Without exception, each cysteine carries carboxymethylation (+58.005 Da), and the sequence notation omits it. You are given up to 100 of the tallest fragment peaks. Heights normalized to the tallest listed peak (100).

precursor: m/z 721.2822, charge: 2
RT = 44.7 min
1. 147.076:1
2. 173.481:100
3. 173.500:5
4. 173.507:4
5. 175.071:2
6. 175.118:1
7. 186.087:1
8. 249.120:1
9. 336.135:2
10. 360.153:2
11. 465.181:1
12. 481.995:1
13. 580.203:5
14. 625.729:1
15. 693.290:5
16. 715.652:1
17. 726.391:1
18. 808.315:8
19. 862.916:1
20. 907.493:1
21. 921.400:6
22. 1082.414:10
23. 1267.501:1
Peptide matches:
1) SSGQCLDIDECR (confidence 99%)
Calculated mass: 1440.5497 Da
Precursor mass error: +0.1 ppm
Matched intensity: 27%
Observed mass: 1440.550 Da
Residues the ladder does not order: G3-Q4
Annotation: y8 (1082.41); y6 (808.32); y7 (921.40); y4 (580.20); y5 (693.29); y2 (336.14); b4 (360.15); b2 (175.07); y10 (1267.50); y3 (465.18); a2 (147.08); y1 (175.12)

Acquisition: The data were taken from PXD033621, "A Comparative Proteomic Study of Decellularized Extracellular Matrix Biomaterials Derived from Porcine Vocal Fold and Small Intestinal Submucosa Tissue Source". The sample is from Sus scrofa. The enzyme used for digestion was trypsin. Instrument of acquisition: Orbitrap Fusion.